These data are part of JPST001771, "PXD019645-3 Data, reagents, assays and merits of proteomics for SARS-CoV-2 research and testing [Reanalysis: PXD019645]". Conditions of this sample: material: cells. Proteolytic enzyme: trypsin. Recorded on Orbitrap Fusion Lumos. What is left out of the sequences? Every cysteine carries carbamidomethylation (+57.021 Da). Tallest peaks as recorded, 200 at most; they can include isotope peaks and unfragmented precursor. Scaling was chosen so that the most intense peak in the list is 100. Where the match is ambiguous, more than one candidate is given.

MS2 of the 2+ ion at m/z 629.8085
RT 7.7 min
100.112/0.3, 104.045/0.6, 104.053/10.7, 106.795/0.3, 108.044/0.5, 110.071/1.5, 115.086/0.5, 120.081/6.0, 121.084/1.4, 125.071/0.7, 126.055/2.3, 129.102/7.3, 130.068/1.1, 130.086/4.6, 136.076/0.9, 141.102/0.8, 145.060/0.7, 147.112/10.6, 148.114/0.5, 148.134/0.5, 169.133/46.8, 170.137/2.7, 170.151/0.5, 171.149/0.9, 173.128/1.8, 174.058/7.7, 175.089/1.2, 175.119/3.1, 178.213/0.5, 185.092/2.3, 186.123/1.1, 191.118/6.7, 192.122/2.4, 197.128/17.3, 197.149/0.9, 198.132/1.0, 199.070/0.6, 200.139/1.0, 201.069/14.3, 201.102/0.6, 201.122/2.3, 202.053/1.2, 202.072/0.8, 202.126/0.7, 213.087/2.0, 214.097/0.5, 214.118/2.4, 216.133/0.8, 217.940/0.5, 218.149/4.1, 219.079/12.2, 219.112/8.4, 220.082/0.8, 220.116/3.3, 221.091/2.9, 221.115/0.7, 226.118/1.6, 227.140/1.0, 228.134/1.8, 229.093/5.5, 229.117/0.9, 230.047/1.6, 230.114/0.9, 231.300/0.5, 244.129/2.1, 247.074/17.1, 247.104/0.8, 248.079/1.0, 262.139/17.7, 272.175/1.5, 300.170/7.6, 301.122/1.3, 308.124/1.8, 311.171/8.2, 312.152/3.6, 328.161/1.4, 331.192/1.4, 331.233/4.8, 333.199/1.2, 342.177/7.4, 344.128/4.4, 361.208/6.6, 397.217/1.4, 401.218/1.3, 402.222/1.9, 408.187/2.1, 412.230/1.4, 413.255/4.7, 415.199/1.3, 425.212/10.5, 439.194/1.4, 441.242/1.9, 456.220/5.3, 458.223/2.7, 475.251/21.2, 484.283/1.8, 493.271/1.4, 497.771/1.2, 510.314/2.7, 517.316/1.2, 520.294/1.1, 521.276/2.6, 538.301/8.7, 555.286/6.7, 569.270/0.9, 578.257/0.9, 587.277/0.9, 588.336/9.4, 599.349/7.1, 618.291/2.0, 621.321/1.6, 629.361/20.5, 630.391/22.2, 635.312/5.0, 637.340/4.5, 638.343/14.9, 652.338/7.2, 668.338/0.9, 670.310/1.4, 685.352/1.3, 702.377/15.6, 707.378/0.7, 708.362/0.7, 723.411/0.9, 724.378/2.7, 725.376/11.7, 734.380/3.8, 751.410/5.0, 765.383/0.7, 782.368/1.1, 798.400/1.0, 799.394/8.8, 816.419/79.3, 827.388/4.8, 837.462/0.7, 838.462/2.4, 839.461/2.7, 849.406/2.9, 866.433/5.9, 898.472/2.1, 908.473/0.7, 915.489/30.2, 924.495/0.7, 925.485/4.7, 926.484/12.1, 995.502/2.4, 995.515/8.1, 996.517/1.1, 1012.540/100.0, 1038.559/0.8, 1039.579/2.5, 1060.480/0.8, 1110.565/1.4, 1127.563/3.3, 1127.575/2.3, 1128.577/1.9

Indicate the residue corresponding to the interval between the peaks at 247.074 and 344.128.
A gap of 97.054 fits proline (P), residue mass 97.053.

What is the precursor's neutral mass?
Mass (neutral) 1257.602 Da, computed as (m/z − 1.00728) × 2.

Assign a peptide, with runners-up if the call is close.
MDPVNNINVDK
Assignment confidence: very strong, 99%
Other possibilities: none

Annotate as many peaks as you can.
y(9) = 1012.540 | y(7) = 816.419 | int PV-CO = 169.133 | y(8) = 915.489 | y(4) = 475.251 | y(2) = 262.139 | int PV = 197.128 | b(2) = 247.074 | y(6) = 702.377 | a(2) = 219.079 | immonium M = 104.053 | y(1) = 147.112 | int PVNN = 425.212 | y(5) = 588.336 | y(7)-NH3 = 799.394 | int PVNNI = 538.301 | int PVN = 311.171 | y(9)-NH3 = 995.515 | int NNI = 342.177 | y(1)-H2O = 129.102 | int PVNNIN = 652.338 | y(10)-H2O^2 = 555.286 | y(3) = 361.208 | int NN = 229.093 | int NNIN = 456.220 | y(1)-NH3 = 130.086 | b(3) = 344.128 | y(4)-NH3 = 458.223 | int PV-CO iso1 = 170.137 | int VN = 214.118 | y(10) = 1127.575 | int DP-CO = 185.092 | y(2)-H2O = 244.129 | int DP = 213.087 | int VNNI = 441.242 | y(10) iso1 = 1128.577 | int NI = 228.134 | int VNN = 328.161 | y(6)-NH3 = 685.352 | y(9)-H2O^2 = 497.771 | int VN-CO = 186.123 | y(9)-NH3 iso1 = 996.517 | int PV iso1 = 198.132 | int NI-CO = 200.139 | b(2) iso1 = 248.079 | a(2) iso1 = 220.082 | y(1) iso1 = 148.114

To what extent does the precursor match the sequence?
The deviation from the calculated m/z of 629.8084 is +0.1 ppm.

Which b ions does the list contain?
b2 and b3.

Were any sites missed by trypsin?
There are none.